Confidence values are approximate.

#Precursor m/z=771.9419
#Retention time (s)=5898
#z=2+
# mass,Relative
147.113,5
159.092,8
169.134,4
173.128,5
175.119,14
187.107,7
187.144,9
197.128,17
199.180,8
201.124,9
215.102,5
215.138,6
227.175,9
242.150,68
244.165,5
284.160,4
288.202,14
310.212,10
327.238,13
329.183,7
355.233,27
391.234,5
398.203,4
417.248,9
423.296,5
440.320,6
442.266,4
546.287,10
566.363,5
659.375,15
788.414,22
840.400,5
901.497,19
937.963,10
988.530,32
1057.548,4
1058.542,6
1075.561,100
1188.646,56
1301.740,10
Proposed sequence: GALLLSSLELEELR
ID confidence: 0.99
Modifications: none; Molecular formula: C68H119N17O23; Monoisotopic mass: 1541.8665 Da; Explained intensity: 78%
Fragment ions:
- 173.128: int(LS-CO)
- 175.119: y1
- 199.180: int(LL-CO)
- 201.124: int(LS)
- 227.175: int(LL)
- 242.150: b3
- 288.202: y2
- 327.238: a4
- 355.233: b4
- 417.248: y3
- 546.287: y4
- 659.375: y5
- 788.414: y6
- 901.497: y7
- 988.530: y8
- 1057.548: y9-H2O
- 1058.542: y9-NH3
- 1075.561: y9
- 1188.646: y10
- 1301.740: y11

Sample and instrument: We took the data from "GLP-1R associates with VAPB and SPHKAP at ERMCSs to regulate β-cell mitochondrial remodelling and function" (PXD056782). The sample under study is from Rattus norvegicus. Sample conditions: material: beta cell line (insulinoma cells); extract: anti-FLAG co-immunoprecipitate, on-bead tryptic digest. The protease here was trypsin. Spectra were acquired by HCD fragmentation; the instrument was Q Exactive.